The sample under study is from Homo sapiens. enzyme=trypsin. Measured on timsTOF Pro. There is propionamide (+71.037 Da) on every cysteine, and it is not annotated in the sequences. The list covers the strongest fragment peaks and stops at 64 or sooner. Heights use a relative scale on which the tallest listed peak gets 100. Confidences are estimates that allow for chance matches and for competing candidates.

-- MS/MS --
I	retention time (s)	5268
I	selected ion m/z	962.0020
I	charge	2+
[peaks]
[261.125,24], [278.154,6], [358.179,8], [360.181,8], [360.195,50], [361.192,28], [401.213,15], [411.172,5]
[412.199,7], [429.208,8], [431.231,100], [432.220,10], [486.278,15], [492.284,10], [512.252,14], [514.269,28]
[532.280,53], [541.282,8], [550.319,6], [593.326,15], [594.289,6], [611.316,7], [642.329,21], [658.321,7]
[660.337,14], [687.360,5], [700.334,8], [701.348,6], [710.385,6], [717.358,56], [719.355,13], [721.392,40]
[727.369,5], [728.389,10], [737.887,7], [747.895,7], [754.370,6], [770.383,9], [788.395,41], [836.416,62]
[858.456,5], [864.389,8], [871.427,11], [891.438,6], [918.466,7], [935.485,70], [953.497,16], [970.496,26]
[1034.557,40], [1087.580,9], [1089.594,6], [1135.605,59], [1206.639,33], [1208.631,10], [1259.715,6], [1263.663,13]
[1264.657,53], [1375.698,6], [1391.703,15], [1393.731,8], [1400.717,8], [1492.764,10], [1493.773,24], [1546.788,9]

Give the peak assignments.
278.154 is y2, 492.284 is y4, 593.326 is y5, 721.392 is y6, 836.416 is y7, 935.485 is y8, 1034.557 is y9, 1135.605 is y10, 1206.639 is y11, 1263.663 is y12, 1391.703 is y13, 1492.764 is y14, 261.125 is b2, 360.195 is b3, 431.231 is b4, 532.280 is b5, 660.337 is b6, 717.358 is b7, 788.395 is b8, 1087.580 is b11, 918.466 is y8-NH3, 687.360 is y13-H2O²⁺, 737.887 is y14-H2O²⁺, 1546.788 is y15-NH3, 514.269 is b5-H2O, 642.329 is b6-H2O, 700.334 is b7-NH3, 770.383 is b8-H2O, 871.427 is b9-H2O, 970.496 is b10-H2O, 953.497 is p-NH3²⁺

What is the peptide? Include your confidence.
(+42.01)-AFVATQGATVVDQTTLMK (99%)